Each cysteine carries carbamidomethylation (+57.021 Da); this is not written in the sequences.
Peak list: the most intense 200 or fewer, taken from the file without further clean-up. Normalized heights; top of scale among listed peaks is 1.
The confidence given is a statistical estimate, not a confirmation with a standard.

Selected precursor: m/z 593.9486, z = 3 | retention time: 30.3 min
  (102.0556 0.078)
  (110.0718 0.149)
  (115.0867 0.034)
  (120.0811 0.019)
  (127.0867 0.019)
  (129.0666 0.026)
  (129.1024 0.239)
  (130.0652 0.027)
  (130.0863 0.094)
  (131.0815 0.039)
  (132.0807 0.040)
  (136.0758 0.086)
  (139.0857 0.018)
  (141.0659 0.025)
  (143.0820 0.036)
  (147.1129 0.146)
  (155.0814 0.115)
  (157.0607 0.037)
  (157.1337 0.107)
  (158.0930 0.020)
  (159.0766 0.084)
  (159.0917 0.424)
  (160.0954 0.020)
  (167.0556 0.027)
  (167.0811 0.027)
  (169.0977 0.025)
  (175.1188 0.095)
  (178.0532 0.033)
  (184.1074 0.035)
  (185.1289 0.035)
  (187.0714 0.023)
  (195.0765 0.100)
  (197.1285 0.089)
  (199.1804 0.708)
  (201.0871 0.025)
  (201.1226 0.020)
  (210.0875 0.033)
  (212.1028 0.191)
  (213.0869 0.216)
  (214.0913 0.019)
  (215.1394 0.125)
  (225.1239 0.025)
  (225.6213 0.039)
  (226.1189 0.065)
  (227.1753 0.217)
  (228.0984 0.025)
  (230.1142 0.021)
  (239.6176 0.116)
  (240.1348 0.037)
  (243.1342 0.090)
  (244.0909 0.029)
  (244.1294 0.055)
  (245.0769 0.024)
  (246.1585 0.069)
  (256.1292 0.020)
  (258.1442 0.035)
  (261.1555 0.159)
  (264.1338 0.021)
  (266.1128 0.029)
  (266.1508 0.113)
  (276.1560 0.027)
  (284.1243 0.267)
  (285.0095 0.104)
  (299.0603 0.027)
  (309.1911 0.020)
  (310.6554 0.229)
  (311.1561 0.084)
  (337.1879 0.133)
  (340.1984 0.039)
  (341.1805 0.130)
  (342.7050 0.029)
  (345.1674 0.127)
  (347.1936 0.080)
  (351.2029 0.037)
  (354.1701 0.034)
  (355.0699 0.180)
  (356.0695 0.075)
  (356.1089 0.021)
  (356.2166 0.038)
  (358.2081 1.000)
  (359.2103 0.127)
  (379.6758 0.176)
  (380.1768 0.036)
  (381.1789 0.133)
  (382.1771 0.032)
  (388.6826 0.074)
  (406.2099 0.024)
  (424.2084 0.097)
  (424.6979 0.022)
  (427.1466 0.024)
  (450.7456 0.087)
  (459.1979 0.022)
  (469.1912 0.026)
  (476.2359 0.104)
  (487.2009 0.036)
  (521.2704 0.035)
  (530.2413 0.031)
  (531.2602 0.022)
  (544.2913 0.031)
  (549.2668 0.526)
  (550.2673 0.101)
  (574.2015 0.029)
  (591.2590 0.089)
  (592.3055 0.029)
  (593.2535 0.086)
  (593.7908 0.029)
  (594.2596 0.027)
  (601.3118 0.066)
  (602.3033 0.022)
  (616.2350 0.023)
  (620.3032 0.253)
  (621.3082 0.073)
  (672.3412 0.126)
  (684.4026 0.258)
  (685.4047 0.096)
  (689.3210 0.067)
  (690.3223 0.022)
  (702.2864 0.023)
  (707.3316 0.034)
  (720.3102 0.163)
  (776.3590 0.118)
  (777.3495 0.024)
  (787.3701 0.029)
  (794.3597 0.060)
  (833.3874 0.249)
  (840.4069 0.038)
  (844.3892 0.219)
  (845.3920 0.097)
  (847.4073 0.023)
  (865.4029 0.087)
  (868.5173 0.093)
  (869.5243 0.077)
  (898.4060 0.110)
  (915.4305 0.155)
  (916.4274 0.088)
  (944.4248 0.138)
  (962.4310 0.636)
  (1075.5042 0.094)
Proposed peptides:
- PGEPPAASSAAGDAGWPNK, confident
Modified residues: none
Chemical formula: C77H114N22O27
Precursor error: +0.9 ppm
Matched intensity: 50%
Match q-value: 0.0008
Source protein: Extracellular serine/threonine protein kinase FAM20C (FAM20C, Q8IXL6)
Residues: 67-85
Species: Homo sapiens
Neutral mass: 1778.824 Da
Annotated peaks: 102.0556 [immonium E] | 115.0867 [int AA-CO] | 127.0867 [a2] | 129.0666 [int AG] | 129.1024 [y1-H2O] | 130.0863 [y1-NH3] | 131.0815 [y2(2+)] | 141.0659 [int AS-H2O] | 143.0820 [int AA] | 147.1129 [y1] | 155.0814 [b2] | 159.0766 [int AS] | 159.0917 [immonium W] | 160.0954 [immonium W iso1] | 169.0977 [int PA] | 184.1074 [int PN-CO] | 187.0714 [int GE] | 212.1028 [int PN] | 230.1142 [int AAS] | 240.1348 [int PAA] | 244.0909 [int AGD] | 244.1294 [y2-NH3] | 256.1292 [a3] | 261.1555 [y2] | 264.1338 [y4-NH3(2+)] | 266.1128 [b3-H2O] | 266.1508 [int PPA] | 284.1243 [b3] | 337.1879 [int PPAA] | 340.1984 [y3-H2O] | 341.1805 [y3-NH3] | 358.2081 [y3] | 359.2103 [y3 iso1] | 381.1789 [b4] | 521.2704 [a6] | 531.2602 [b6-H2O] | 544.2913 [y4] | 549.2668 [b6] | 550.2673 [b6 iso1] | 592.3055 [a7] | 601.3118 [y5] | 620.3032 [b7] | 621.3082 [b7 iso1] | 672.3412 [y6] | 689.3210 [b8-H2O] | 690.3223 [b8-H2O iso1] | 707.3316 [b8] | 776.3590 [b9-H2O] | 787.3701 [y7] | 794.3597 [b9] | 833.3874 [y18-NH3(2+)] | 844.3892 [y8] | 845.3920 [y8 iso1] | 865.4029 [b10] | 898.4060 [y9-NH3] | 915.4305 [y9] | 916.4274 [y9 iso1]

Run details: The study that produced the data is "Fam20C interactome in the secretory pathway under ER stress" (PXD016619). The sample under study is from Homo sapiens. The sample: strain: HepG2; material: cells; genotype: FLAG-tagged Fam20C overexpression; extract: anti-FLAG immunoprecipitation, in-gel digest. The peptides come from proteins digested with trypsin. The mass spectrometer used was Q Exactive, with HCD as the fragmentation method.